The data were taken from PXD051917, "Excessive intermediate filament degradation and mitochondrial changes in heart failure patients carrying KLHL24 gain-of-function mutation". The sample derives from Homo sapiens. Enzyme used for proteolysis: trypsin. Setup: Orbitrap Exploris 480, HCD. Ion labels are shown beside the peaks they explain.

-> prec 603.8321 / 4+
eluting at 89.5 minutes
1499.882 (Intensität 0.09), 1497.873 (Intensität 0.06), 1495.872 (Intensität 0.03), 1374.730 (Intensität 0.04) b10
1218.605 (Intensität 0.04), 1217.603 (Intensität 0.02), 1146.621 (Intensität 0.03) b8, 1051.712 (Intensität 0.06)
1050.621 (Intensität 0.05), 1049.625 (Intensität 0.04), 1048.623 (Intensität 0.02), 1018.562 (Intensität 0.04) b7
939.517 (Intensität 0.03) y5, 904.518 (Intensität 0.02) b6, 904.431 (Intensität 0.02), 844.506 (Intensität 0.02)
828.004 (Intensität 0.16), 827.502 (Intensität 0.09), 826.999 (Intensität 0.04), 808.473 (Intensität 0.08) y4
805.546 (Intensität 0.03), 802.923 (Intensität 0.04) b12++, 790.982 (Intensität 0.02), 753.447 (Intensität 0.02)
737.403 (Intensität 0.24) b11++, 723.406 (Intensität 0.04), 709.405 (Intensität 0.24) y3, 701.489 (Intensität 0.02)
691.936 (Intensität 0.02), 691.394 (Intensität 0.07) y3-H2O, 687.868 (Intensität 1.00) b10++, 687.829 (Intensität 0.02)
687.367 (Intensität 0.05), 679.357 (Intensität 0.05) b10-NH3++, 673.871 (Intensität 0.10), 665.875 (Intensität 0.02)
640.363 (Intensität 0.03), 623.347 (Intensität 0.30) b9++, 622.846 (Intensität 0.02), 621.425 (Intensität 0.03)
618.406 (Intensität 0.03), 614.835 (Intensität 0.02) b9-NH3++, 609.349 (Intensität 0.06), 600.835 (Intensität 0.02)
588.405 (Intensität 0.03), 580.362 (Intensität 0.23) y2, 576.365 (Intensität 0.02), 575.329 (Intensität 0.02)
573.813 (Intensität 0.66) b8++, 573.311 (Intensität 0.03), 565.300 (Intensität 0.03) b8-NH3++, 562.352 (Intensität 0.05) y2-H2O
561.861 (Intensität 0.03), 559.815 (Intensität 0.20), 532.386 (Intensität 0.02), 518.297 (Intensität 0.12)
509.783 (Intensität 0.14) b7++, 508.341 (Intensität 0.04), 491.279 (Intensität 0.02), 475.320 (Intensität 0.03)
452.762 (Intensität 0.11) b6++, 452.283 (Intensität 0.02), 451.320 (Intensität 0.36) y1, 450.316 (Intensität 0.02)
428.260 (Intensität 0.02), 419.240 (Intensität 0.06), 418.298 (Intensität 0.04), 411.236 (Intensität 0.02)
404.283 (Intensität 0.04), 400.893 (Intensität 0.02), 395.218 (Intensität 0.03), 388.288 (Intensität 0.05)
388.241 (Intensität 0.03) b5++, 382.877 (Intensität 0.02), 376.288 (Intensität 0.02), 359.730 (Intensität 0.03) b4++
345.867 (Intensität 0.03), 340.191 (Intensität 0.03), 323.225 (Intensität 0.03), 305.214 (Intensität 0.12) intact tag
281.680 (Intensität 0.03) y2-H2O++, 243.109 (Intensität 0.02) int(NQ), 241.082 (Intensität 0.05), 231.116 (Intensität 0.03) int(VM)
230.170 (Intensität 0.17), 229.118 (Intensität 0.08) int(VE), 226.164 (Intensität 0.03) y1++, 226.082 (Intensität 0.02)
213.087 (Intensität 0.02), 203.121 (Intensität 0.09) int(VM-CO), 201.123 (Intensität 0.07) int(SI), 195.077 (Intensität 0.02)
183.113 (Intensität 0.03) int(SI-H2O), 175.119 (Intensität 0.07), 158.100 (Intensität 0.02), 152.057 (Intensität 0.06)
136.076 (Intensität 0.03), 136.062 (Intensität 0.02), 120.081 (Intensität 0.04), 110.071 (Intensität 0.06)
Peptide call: [TMTpro]-RGSIGENQVEVMVEEK[TMTpro] (confidence 99%)
Modifications: a TMTpro tag on the N-terminus and a TMTpro tag on K16
Molecular formula: C90[13C]14H176N24[15N]4O34S
Monoisotopic mass: 2411.2976 Da
Bonds covered: 12 of 15
Species: Homo sapiens
Order taken from the database: R1-I4